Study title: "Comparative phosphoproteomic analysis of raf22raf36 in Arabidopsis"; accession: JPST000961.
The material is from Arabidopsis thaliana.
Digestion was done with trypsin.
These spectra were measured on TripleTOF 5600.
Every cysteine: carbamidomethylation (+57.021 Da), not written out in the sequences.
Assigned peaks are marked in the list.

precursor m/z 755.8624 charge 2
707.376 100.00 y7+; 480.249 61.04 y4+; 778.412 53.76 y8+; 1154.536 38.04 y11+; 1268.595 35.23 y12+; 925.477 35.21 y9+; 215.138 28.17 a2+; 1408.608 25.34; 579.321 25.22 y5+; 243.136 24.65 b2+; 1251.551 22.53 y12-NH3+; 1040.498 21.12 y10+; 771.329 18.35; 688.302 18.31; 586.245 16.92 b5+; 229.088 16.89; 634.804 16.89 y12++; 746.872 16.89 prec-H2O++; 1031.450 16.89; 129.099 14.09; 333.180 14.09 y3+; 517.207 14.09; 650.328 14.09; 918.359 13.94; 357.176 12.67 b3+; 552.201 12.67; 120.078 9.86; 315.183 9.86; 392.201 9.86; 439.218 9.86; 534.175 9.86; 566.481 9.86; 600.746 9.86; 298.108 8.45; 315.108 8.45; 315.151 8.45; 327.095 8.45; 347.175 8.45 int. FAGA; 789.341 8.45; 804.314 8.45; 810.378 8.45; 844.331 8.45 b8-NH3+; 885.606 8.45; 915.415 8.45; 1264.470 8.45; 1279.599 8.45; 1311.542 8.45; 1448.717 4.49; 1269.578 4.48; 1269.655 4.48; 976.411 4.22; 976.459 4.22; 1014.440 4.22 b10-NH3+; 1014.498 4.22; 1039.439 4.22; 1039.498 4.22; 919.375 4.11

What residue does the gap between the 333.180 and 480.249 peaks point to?
The spacing comes out at 147.069. That corresponds to phenylalanine (F), residue mass 147.068.

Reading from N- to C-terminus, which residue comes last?
K (lysine).

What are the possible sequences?
- LENNDFAGAVFEGK: 0.99

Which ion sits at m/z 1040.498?
What appears at m/z 1040.498 is y10+, namely the last 10 residues (DFAGAVFEGK), charge 1+.

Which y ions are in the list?
y3, y4, y5, y7, y8, y9, y10, y11 and y12.